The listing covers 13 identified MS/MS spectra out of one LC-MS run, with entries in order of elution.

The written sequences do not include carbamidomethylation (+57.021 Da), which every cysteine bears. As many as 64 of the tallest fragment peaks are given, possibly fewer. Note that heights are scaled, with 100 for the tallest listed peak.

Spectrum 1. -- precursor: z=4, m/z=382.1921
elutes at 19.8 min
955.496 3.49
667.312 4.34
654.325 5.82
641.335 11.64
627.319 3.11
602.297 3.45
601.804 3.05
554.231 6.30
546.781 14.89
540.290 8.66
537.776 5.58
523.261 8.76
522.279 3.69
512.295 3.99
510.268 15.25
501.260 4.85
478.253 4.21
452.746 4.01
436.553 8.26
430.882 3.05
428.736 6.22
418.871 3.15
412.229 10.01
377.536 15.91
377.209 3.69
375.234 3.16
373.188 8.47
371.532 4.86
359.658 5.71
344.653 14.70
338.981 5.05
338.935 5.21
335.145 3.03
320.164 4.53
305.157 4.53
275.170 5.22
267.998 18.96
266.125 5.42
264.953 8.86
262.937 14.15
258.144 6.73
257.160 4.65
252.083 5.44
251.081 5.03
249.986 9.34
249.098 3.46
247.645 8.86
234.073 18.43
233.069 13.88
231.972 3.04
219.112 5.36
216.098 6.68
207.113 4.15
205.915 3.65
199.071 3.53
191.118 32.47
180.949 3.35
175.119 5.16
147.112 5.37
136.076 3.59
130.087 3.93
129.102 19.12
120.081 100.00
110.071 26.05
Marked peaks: 120.08 Imm-F, 191.12 a(2), 110.07 Imm-H, 129.10 y(1)-H2O, 546.78 y(9)++, 641.34 y(5), 412.23 y(3), 523.26 y(4)-NH3, 540.29 y(4), 436.55 y(11)+++, 258.14 y(2)-NH3, 216.10 internal SQ, 554.23 b(5)-NH3, 654.33 y(11)++, 537.78 y(9)-H2O++, 266.13 internal QH, 147.11 y(1), 219.11 b(2), 275.17 y(2), 257.16 y(2)-H2O, 478.25 y(8)++, 130.09 y(1)-NH3, 522.28 y(4)-H2O, 955.50 y(8), 602.30 y(10)-NH3++, 601.80 y(10)-H2O++
Peptide: AFSQHSNLTQHQK (confidence 99%)
Elemental formula: C65H100N22O21; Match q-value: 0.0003

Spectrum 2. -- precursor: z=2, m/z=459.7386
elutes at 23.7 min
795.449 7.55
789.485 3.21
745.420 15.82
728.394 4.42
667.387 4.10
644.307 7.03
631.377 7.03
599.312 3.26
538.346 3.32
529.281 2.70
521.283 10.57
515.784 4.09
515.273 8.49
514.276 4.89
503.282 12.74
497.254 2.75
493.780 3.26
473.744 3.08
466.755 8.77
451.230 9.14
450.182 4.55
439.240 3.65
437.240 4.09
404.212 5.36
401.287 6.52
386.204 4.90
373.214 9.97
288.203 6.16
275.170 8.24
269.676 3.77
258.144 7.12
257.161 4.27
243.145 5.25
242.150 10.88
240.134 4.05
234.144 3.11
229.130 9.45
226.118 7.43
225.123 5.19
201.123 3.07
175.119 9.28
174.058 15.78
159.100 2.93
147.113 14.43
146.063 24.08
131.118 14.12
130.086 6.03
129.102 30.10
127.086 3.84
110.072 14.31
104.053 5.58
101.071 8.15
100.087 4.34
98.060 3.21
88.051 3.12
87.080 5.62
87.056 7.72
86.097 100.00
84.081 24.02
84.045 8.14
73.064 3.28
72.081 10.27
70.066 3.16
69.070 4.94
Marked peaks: 129.10 y(1)-H2O, 146.06 a(1), 84.08 Imm-K-NH3, 745.42 y(6), 174.06 b(1), 147.11 y(1), 503.28 y(4), 72.08 Imm-V, 373.21 y(6)++, 451.23 prec-NH3++, 275.17 y(2), 101.07 Imm-Q, 84.05 Imm-E-H2O, 87.06 Imm-N, 258.14 y(2)-NH3, 631.38 y(5), 644.31 b(5), 130.09 y(1)-NH3, 104.05 Imm-M, 404.21 y(3), 386.20 y(3)-H2O, 728.39 y(6)-NH3, 257.16 y(2)-H2O, 497.25 b(4)-H2O
Peptide: [Acetyl]-MNKVEQK (confidence 99%)
Elemental formula: C38H67N11O13S; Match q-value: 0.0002

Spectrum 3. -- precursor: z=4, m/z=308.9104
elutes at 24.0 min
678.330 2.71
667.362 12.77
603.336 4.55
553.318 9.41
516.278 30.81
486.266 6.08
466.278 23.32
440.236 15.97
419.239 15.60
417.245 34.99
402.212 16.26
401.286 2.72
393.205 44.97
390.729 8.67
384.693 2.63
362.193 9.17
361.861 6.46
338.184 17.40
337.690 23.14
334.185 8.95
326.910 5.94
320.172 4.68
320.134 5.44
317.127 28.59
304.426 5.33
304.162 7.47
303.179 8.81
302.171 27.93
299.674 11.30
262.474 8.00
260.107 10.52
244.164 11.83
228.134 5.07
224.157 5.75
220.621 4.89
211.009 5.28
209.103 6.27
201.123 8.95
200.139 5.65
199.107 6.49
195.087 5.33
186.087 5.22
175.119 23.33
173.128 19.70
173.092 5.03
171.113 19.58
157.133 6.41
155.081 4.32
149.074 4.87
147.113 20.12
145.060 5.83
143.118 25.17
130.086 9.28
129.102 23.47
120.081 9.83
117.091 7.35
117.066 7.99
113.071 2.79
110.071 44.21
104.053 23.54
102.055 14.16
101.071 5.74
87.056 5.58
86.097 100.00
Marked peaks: 86.10 Imm-L/I, 393.21 y(6)-H2O++, 110.07 Imm-H, 317.13 b(3), 302.17 y(4)++, 143.12 internal GL-CO, 104.05 Imm-M, 175.12 y(1), 466.28 y(3), 337.69 y(5)++, 171.11 internal GL, 338.18 y(2), 402.21 y(6)++, 102.06 Imm-E, 260.11 b(2), 209.10 internal AH, 101.07 Imm-Q, 186.09 internal QG, 320.17 y(2)-H2O, 603.34 y(4)
Peptide: MQGLEAHKYR (confidence 99%)
Elemental formula: C53H85N17O15S; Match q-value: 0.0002

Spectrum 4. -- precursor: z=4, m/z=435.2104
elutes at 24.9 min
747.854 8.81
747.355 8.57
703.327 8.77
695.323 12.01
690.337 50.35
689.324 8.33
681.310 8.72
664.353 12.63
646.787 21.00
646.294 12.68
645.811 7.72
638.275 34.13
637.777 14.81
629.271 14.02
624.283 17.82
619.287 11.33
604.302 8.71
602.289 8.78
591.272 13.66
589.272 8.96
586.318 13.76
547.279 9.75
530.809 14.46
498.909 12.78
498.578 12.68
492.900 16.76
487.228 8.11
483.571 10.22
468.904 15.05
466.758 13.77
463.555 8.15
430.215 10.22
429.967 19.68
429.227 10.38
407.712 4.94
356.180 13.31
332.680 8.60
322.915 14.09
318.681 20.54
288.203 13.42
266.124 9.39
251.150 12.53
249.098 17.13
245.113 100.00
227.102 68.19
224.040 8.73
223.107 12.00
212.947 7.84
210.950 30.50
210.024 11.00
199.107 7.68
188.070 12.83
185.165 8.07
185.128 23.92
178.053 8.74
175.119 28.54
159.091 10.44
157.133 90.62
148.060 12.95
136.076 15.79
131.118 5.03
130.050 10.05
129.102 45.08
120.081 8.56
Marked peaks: 245.11 y(2), 157.13 a(2), 227.10 y(2)-H2O, 690.34 b(12)++, 185.13 b(2), 136.08 Imm-Y, 148.06 y(1), 498.91 b(13)+++ iso1, 498.58 b(13)+++, 130.05 y(1)-H2O, 747.85 b(13)++ iso1, 747.36 b(13)++
Peptide: ALQHSYLHKDEGNPE (confidence 90%)
Elemental formula: C75H112N22O26; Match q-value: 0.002

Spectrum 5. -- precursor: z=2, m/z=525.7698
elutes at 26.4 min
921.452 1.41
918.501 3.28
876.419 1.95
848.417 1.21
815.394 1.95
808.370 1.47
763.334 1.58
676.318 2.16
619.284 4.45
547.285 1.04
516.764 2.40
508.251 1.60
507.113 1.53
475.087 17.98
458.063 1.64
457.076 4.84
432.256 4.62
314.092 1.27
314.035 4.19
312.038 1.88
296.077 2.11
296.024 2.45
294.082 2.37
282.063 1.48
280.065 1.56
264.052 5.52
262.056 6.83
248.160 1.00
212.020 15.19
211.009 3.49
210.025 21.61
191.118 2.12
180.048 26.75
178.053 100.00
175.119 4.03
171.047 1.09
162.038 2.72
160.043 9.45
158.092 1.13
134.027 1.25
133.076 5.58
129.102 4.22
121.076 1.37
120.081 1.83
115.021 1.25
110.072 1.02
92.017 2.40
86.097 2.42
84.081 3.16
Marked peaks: 432.26 y(4), 619.28 b(5), 175.12 y(1), 86.10 Imm-L/I, 516.76 prec-H2O++, 191.12 a(2), 815.39 y(7)-NH3, 876.42 b(8), 120.08 Imm-F, 763.33 b(7), 158.09 y(1)-NH3, 547.29 y(5)
Peptide: AFREDGSLR (confidence 90%)
Elemental formula: C44H71N15O15; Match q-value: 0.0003

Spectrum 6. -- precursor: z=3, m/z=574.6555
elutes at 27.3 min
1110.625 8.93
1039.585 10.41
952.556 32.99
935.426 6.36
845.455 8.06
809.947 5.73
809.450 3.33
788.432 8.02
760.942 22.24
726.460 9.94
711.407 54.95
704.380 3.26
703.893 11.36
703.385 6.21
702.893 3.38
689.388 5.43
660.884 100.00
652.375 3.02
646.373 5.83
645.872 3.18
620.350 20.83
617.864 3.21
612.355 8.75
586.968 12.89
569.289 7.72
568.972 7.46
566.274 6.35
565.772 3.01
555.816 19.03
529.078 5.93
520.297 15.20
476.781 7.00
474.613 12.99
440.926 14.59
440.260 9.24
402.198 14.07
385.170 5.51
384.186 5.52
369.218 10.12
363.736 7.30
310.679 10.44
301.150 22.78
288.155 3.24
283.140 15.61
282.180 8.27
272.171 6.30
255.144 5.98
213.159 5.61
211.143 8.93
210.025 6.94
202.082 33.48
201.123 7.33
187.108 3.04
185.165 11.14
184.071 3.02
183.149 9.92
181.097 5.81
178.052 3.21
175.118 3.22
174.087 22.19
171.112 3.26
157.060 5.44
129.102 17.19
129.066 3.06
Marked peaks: 660.88 y(12)++, 711.41 y(13)++, 202.08 b(2), 952.56 y(8), 301.15 b(3), 760.94 y(14)++, 174.09 a(2), 555.82 y(10)++, 283.14 b(3)-H2O, 520.30 y(9)++, 402.20 b(4), 1039.59 y(9), 726.46 y(6), 183.15 internal PL-CO, 1110.63 y(10), 211.14 internal PL, 612.36 y(11)++, 282.18 internal PLA, 201.12 internal VT, 363.74 y(6)++, 476.78 y(8)++, 272.17 y(2), 255.14 y(2)-NH3, 384.19 b(4)-H2O, 385.17 b(4)-NH3, 702.89 y(13)-NH3++, 288.16 internal SVT, 175.12 y(1), 187.11 internal SV, 184.07 b(2)-H2O, 652.38 y(12)-NH3++
Peptide: NSVTPLASPEPTKKPR (confidence 99%)
Elemental formula: C75H128N22O24; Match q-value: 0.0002

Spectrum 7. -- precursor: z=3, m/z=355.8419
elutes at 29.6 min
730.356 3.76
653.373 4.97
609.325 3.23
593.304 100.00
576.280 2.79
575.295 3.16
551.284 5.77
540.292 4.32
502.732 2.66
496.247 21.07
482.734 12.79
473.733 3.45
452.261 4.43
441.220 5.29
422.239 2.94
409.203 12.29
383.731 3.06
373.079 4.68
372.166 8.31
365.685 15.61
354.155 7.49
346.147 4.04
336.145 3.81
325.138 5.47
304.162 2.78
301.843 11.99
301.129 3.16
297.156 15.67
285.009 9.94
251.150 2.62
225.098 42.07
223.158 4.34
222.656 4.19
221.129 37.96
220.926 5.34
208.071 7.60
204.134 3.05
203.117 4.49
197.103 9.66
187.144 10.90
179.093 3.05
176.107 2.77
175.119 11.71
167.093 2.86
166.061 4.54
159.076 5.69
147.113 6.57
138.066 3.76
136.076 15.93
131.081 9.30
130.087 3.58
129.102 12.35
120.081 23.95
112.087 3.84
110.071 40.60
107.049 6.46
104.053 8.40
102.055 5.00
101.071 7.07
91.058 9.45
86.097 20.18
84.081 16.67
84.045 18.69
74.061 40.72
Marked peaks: 593.30 y(5), 225.10 internal SH, 74.06 a(1), 110.07 Imm-H, 221.13 a(2), 120.08 Imm-F, 496.25 y(4), 297.16 y(5)++, 365.69 y(6)++, 482.73 y(8)++, 409.20 y(7)++, 175.12 y(1), 197.10 internal SH-CO, 372.17 internal FSH, 354.16 internal FSH-H2O, 112.09 Imm-R-NH3, 730.36 y(6), 473.73 y(8)-H2O++, 575.30 y(5)-H2O, 576.28 y(5)-NH3
Peptide: TFSHPSSFR (confidence 99%)
Elemental formula: C48H68N14O14; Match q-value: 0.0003

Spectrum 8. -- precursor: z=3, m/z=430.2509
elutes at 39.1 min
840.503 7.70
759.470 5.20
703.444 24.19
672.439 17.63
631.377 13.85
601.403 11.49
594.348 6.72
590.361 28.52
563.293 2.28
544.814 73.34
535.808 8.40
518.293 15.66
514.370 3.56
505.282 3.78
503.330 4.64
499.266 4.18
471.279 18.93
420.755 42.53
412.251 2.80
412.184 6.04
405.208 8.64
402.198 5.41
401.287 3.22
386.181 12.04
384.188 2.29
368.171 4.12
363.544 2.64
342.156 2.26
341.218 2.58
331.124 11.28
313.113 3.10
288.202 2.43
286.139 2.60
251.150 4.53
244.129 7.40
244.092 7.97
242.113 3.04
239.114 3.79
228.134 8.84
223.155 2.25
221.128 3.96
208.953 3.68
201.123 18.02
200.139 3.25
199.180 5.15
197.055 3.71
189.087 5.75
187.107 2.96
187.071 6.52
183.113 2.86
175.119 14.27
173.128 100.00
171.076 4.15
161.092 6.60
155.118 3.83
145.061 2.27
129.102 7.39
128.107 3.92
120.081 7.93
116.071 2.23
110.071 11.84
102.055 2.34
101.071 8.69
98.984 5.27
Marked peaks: 173.13 a(2), 544.81 y(9)++, 420.76 y(7)++, 590.36 y(5), 703.44 y(6), 471.28 y(8)++, 201.12 b(2), 175.12 y(1), 386.18 internal FTH, 110.07 Imm-H, 535.81 y(9)-H2O++, 120.08 Imm-F, 840.50 y(7), 594.35 y(10)++, 503.33 y(4), 251.15 internal HL, 499.27 internal FTHL, 368.17 internal FTH-H2O, 239.11 internal TH, 200.14 y(3)-NH3++, 183.11 b(2)-H2O, 363.54 y(9)+++, 223.16 internal HL-CO
Peptide: TVFTHLSSLKR (confidence 99%)
Elemental formula: C58H97N17O16; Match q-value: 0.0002
Looks chimeric with: TSASIILR/2 at m/z 430.76, with 189.09 b(2), 288.20 y(2), 401.29 y(3), 514.37 y(4), 601.40 y(5), 672.44 y(6), 759.47 y(7)

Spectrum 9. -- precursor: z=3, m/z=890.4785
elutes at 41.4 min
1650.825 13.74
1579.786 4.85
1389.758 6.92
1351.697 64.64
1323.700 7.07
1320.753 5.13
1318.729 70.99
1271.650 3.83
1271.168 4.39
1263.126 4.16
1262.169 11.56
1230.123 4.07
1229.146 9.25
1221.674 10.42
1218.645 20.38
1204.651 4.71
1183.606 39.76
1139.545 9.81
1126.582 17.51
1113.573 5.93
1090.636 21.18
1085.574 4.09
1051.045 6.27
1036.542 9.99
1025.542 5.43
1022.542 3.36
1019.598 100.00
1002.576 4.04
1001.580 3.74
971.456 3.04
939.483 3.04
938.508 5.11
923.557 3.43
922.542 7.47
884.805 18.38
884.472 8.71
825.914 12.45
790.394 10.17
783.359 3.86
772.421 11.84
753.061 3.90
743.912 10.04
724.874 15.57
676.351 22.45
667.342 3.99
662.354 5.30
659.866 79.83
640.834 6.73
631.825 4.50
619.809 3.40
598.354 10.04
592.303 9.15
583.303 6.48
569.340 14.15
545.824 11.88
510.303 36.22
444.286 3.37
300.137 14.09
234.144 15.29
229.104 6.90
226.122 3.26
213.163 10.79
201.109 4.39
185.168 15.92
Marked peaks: 1019.60 y(10), 659.87 y(13)++, 1318.73 y(13), 1351.70 b(14), 1183.61 b(12), 510.30 y(10)++, 676.35 b(14)++, 1090.64 y(11), 1218.65 b(25)++, 884.81 prec-NH3+++, 1126.58 b(11), 185.17 a(2), 724.87 b(15)++, 234.14 y(2), 569.34 b(5), 300.14 internal APM, 1650.83 b(17), 825.91 b(17)++, 545.82 y(11)++, 772.42 y(16)++, 1262.17 b(26)++, 213.16 b(2), 1221.67 y(12), 790.39 b(16)++, 598.35 y(6), 743.91 y(15)++, 1036.54 b(21)++, 1229.15 y(25)++, 592.30 b(12)++, 884.47 prec-H2O+++, 922.54 y(9), 1323.70 a(14), 1389.76 y(14), 640.83 b(13)++, 583.30 b(12)-H2O++, 1051.05 y(22)++, 1113.57 b(23)++, 1025.54 b(10), 938.51 b(9), 1579.79 b(16), 1204.65 y(12)-NH3, 631.83 b(13)-H2O++, 1002.58 y(10)-NH3, 667.34 b(14)-H2O++, 1001.58 y(10)-H2O, 444.29 y(4)
Peptide: IVAERPGTNSTGPAPMAPPRAPGPLSK (confidence 99%)
Elemental formula: C116H193N35O35S; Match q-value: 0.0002

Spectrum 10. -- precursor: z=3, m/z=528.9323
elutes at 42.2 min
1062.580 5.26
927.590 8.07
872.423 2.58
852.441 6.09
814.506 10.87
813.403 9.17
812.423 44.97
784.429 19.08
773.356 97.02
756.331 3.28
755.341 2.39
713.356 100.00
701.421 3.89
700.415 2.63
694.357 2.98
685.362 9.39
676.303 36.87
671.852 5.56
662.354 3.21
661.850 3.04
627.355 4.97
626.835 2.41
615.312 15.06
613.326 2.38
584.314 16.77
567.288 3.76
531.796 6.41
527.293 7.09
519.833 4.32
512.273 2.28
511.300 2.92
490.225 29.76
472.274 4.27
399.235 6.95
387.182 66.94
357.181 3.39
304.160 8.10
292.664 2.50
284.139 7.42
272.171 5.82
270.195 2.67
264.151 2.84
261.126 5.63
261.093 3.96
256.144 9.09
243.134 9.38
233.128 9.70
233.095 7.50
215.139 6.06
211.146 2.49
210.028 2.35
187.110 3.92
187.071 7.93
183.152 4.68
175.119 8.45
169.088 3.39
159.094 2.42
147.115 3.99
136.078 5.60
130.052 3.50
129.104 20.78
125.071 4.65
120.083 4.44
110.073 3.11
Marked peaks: 713.36 b(6), 773.36 y(6), 387.18 y(6)++, 812.42 b(7), 676.30 y(5), 490.23 y(4), 784.43 a(7), 584.31 b(5), 685.36 a(6), 243.13 internal LE, 256.14 internal PW-CO, 175.12 y(1), 304.16 y(2), 187.07 internal GE, 284.14 internal PW, 527.29 b(4), 399.24 b(3), 215.14 internal LE-CO, 567.29 b(5)-NH3, 357.18 b(6)++, 756.33 y(6)-NH3, 264.15 b(4)++, 270.20 b(2), 872.42 y(7), 292.66 b(5)++, 159.09 Imm-W, 755.34 y(6)-H2O
Peptide: RLEQGEVPWGEER (confidence 99%)
Elemental formula: C68H105N21O23; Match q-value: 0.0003

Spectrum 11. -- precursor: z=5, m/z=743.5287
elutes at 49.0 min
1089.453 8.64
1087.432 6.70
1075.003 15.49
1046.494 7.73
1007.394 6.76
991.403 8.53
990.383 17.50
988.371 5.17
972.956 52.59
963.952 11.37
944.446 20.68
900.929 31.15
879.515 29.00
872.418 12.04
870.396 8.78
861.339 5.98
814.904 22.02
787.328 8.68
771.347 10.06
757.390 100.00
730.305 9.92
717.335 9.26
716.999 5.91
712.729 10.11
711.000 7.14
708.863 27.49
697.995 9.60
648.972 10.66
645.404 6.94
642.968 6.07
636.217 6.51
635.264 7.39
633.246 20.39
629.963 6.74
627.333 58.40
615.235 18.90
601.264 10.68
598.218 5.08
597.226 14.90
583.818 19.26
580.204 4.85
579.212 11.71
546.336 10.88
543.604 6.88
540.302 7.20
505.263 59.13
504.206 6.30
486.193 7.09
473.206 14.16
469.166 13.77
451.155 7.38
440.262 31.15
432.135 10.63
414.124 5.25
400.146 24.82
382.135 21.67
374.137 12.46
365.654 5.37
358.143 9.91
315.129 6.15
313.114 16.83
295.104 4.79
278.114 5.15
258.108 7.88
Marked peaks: 757.39 y(14)++, 505.26 y(14)+++, 627.33 y(12)++, 972.96 y(19)++, 440.26 y(8)++, 900.93 y(17)++, 879.52 y(8), 708.86 y(13)++, 400.15 b(5)-NH3, 814.90 y(15)++, 944.45 y(18)++, 583.82 y(11)++, 615.24 b(7)-NH3, 313.11 b(4)-NH3, 1075.00 y(21)++, 872.42 y(16)++, 963.95 y(19)-H2O++, 546.34 y(5), 648.97 y(19)+++, 358.14 internal PME, 698.00 y(20)+++, 717.34 y(21)+++ iso1, 258.11 internal QE, 1046.49 y(20)++, 635.26 internal PYSSAE, 540.30 y(10)++, 486.19 b(6)-H2O, 645.40 y(6), 543.60 y(15)+++, 629.96 y(18)+++, 504.21 b(6), 315.13 internal QEG, 717.00 y(21)+++, 278.11 internal GYG
Peptide: QGSGSSQPMEVQEGYGFGSGDDPYSSAEPHVSGVKR (confidence 90%)
Elemental formula: C156H233N45O59S; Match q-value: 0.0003

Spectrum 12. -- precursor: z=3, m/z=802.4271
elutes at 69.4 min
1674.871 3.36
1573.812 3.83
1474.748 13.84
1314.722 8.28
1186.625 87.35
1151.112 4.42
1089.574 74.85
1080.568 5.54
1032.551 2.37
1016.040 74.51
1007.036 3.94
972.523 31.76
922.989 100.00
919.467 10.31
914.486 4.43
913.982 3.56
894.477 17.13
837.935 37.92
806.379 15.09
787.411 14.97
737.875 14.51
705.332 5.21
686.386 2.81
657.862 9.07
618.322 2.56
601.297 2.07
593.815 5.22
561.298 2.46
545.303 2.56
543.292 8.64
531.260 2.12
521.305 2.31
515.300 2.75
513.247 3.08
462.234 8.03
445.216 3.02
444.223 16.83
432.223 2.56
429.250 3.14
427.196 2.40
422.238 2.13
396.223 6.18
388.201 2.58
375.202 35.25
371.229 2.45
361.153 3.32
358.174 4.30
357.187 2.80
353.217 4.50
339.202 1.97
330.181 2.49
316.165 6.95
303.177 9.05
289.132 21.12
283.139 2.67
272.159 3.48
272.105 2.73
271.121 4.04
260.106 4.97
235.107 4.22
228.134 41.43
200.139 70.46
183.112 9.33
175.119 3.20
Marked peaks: 922.99 y(16)++, 1186.63 y(10), 1089.57 y(9), 1016.04 y(18)++, 200.14 a(2), 228.13 b(2), 837.94 y(14)++, 375.20 b(3), 972.52 y(17)++, 289.13 internal CK, 894.48 y(15)++, 444.22 b(4)-H2O, 806.38 y(6), 787.41 y(13)++, 737.88 y(12)++, 1474.75 y(12), 919.47 y(7), 657.86 y(11)++, 303.18 y(2), 543.29 b(5)-H2O, 1314.72 y(11), 462.23 b(4), 1080.57 y(19)-H2O++, 593.82 y(10)++, 705.33 y(5), 260.11 internal VC, 914.49 y(16)-H2O++ iso1, 358.17 b(3)-NH3, 235.11 internal FS, 1007.04 y(18)-H2O++, 1573.81 y(13), 913.98 y(16)-H2O++, 272.16 internal GLT, 1674.87 y(14), 361.15 internal TVC, 175.12 y(1), 357.19 b(3)-H2O, 388.20 internal VCK, 432.22 y(3), 545.30 y(4), 618.32 b(6), 561.30 b(5), 371.23 internal VGLT, 1032.55 y(8), 601.30 b(6)-NH3
Peptide: NLFSVGLTVCKPGLITCLEQR (confidence 99%)
Elemental formula: C105H177N29O31S2; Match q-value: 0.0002

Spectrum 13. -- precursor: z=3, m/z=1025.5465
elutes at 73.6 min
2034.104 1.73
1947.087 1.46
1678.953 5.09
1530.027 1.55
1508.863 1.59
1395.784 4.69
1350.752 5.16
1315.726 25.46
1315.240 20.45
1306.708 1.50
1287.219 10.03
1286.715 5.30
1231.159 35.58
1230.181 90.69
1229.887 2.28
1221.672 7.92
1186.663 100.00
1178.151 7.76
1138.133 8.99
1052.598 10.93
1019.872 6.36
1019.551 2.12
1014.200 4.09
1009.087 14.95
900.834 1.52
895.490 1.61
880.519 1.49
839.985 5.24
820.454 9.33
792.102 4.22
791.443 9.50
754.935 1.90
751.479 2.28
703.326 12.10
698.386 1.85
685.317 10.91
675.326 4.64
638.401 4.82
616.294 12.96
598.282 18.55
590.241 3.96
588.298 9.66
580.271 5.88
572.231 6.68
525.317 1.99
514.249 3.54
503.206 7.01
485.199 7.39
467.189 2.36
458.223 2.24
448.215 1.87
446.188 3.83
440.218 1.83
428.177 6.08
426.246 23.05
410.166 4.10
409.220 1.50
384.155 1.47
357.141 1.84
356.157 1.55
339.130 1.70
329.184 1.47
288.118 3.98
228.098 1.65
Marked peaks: 1186.66 y(22)++, 1230.18 y(23)++, 426.25 y(4), 1315.24 y(25)++, 598.28 b(7)-H2O, 1009.09 y(18)++, 616.29 b(7), 703.33 b(8), 1052.60 y(19)++, 685.32 b(8)-H2O, 1287.22 y(24)++ iso1, 588.30 a(7), 1138.13 y(21)++, 1221.67 y(23)-NH3++, 1178.15 y(22)-NH3++, 485.20 b(6)-H2O, 503.21 b(6), 1019.87 prec-NH3+++, 428.18 b(5)-H2O, 1286.72 y(24)++, 839.99 y(15)++, 1350.75 y(26)++, 1678.95 y(15), 638.40 y(6), 1395.78 y(12), 288.12 internal SEA, 446.19 b(5), 751.48 y(7), 1019.55 prec-H2O+++, 525.32 y(5), 754.94 y(13)++, 698.39 y(12)++, 357.14 b(4)-H2O, 228.10 b(3)-H2O, 895.49 y(16)-NH3++, 1508.86 y(13), 356.16 internal SPGN, 409.22 y(4)-NH3, 1306.71 y(25)-NH3++, 880.52 y(8), 329.18 internal AGIS
Peptide: GTSEAGISPGNSPLQGLINCLKEILVPGPR (confidence 99%)
Elemental formula: C133H224N38O43S; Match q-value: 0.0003

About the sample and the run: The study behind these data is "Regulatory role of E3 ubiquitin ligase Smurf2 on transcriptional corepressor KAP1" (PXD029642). The sample originates from Homo sapiens. Experimental condition: strain: HEK293T; material: cells; genotype: FLAG-KAP1 overexpression. The digest was prepared with trypsin. Tandem mass spectra were obtained on Q Exactive by means of HCD fragmentation.